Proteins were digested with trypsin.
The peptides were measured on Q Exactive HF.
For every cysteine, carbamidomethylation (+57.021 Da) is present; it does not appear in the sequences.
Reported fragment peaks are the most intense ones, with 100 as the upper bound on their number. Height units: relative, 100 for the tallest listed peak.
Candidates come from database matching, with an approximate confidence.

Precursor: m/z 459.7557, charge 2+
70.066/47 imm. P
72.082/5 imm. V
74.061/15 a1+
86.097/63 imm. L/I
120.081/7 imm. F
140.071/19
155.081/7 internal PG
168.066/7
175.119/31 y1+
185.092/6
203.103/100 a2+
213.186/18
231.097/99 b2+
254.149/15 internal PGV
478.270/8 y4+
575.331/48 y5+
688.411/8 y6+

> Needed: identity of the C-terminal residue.
Arginine (R).

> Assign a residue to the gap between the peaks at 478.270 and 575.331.
Measured gap 97.061 versus residue mass 97.053: a match to proline (P).

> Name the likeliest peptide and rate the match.
TELPGVFR
Reliability: very high
Other possibilities: none

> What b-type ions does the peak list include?
b2.